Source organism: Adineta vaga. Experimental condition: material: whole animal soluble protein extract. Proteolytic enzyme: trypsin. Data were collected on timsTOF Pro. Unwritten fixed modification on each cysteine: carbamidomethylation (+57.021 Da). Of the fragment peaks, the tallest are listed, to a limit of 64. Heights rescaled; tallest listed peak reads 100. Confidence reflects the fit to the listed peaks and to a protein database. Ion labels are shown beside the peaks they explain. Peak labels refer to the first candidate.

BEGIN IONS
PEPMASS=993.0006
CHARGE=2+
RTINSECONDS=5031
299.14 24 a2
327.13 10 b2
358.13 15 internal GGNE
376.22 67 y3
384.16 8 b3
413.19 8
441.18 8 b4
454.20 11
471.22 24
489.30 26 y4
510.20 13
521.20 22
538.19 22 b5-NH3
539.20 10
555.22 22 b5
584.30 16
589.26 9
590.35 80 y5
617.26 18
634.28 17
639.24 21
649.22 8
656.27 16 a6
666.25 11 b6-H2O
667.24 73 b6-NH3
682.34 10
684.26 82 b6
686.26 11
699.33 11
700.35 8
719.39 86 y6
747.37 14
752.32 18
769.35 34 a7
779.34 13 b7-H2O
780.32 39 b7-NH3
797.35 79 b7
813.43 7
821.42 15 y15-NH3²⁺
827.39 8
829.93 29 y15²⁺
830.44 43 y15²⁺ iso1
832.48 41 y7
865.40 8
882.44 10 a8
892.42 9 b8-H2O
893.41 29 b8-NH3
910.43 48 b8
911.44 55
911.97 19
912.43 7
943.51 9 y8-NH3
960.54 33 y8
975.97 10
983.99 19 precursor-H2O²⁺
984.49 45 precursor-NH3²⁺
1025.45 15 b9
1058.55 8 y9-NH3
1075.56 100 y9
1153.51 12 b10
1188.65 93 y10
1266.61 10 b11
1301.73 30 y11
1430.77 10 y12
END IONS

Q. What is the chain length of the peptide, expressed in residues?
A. A total of 17 residues.

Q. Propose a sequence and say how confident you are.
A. YYGGNEIIDQIETLTQK - 99%